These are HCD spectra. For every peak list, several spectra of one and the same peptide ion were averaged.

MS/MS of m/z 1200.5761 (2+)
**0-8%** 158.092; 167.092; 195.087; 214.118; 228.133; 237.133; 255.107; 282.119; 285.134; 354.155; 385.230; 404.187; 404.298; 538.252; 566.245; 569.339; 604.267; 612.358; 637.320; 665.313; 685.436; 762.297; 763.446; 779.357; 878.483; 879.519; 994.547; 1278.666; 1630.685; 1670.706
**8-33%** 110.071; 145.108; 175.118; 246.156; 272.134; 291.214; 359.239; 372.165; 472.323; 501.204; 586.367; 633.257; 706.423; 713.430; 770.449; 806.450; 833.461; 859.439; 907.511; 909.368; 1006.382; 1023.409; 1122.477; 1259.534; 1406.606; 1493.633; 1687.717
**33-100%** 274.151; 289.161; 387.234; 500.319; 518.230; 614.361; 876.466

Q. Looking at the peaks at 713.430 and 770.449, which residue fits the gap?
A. Observed difference: 57.019. Matching residue: glycine (G). Residue mass: 57.021.

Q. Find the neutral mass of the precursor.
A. Neutral mass = 2 × (m/z − 1.00728) = 2399.138 Da.

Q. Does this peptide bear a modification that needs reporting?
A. Yes. Mods: an iTRAQ 4-plex tag on the N-terminus.

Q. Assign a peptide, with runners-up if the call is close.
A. [iTRAQ4plex]-EIINVGHSFHVNFEDNDNR
Reliability: very strong, 99%
Not ruled out: none

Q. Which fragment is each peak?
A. 110.071 is imm(H), 145.108 is intact tag, 158.092 is y1-NH3, 167.092 is int GH-CO, 175.118 is y1, 195.087 is int GH, 214.118 is int NV, 228.133 is int IN, 237.133 is int HV, 246.156 is a1, 272.134 is y2-NH3, 274.151 is b1, 282.119 is int GHS, 285.134 is int FH, 289.161 is y2, 354.155 is int HSF-H2O, 359.239 is a2, 372.165 is int HSF, 387.234 is b2, 404.187 is y3, 472.323 is a3, 500.319 is b3, 501.204 is y4-NH3, 518.230 is y4, 586.367 is a4, 614.361 is b4, 633.257 is y5, 685.436 is a5, 713.430 is b5, 762.297 is y6, 770.449 is b6, 879.519 is a7, 907.511 is b7, 909.368 is y7, 994.547 is b8, 1006.382 is y8-NH3, 1023.409 is y8, 1122.477 is y9, 1259.534 is y10, 1278.666 is b10, 1406.606 is y11, 1493.633 is y12, 1630.685 is y13, 1687.717 is y14

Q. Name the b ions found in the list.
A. b1, b2, b3, b4, b5, b6, b7, b8 and b10.